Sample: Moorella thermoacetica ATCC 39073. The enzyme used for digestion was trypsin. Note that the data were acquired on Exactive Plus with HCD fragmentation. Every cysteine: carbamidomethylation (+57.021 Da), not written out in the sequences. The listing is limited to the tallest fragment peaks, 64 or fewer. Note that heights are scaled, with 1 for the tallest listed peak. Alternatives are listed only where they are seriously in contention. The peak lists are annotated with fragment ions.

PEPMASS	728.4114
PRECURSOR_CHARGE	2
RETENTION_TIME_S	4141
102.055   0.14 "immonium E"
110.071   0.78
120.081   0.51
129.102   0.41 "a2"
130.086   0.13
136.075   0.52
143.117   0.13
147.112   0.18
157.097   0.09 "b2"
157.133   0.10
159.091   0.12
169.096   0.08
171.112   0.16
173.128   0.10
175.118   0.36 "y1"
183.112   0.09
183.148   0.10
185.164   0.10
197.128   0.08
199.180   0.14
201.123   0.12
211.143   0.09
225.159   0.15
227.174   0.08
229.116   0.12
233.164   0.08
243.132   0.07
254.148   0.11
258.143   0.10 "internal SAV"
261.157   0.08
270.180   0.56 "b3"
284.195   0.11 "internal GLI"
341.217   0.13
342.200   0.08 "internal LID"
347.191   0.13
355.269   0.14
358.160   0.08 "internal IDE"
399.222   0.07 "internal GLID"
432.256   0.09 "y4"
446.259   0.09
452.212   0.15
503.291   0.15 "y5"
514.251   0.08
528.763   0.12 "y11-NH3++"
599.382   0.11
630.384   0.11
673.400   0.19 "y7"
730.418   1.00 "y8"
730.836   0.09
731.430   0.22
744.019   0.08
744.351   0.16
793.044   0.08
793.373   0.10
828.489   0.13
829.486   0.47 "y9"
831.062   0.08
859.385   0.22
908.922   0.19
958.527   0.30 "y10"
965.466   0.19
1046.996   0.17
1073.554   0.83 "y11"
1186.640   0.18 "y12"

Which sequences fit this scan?
VGLIDEVGGLASAVR
P(correct): 0.99

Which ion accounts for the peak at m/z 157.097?
The identity of the m/z 157.097 peak is b2: the first 2 residues (VG), charge 1+.

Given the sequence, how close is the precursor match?
The error is -0.7 ppm, given a calculated m/z of 728.4119.

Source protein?
ATP-dependent Clp protease proteolytic subunit ClpP (Moth_1071, Q2RJK4), residues 228 to 242; it is shared, with other genes numbering 1.